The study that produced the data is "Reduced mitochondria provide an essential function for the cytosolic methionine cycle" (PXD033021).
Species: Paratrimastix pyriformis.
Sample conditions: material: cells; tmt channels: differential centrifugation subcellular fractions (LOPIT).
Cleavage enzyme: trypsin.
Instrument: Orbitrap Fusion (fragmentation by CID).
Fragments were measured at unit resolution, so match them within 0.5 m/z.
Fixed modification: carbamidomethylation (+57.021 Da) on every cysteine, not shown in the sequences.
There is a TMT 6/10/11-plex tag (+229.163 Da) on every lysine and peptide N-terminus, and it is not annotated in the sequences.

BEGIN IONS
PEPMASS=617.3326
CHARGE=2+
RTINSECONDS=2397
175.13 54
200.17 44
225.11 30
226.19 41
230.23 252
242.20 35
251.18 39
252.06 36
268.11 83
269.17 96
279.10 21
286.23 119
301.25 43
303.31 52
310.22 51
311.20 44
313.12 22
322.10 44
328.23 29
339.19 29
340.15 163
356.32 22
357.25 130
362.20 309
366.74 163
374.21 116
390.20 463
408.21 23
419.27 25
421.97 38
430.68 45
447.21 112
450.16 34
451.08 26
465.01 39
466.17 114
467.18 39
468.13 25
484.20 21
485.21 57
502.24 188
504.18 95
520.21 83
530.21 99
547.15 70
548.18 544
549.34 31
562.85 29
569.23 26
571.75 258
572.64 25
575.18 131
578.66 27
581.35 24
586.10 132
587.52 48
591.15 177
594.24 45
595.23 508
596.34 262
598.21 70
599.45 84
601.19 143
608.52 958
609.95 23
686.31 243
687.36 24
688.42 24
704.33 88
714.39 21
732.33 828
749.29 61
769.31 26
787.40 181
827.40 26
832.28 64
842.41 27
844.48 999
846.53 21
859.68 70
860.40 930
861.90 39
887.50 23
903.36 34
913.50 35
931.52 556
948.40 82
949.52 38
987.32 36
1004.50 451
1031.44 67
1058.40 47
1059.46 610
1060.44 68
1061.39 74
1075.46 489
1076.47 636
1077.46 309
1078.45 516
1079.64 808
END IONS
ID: CGTALQAQR
Posterior probability: 99%
Modifications: only the fixed ones; Formula: C47[13C]4H89N16[15N]O16S; Precursor error: +0.6 ppm; Bonds covered: 7 of 8; Protein: Uncharacterized protein (PAPYR_2894, A0ABQ8UNC2); Protein positions: 78-86; Precursor neutral mass: 1232.651 Da
Identified fragments:
  175.13 y1
  362.20 a1
  374.21 y3
  390.20 b1
  419.27 a2
  447.21 b2
  484.20 y4-H2O
  485.21 y4-NH3
  502.24 y4
  520.21 a3
  530.21 b3-H2O
  548.18 b3
  549.34 b3 13C
  601.19 b4-H2O
  608.52 prec-H2O^2+
  686.31 y6
  687.36 y6 13C
  704.33 a5
  714.39 b5-H2O
  732.33 b5
  769.31 y7-H2O
  787.40 y7
  827.40 y8-NH3
  842.41 b6-H2O
  844.48 y8
  860.40 b6
  913.50 b7-H2O
  931.52 b7
  1059.46 b8
  1060.44 b8 13C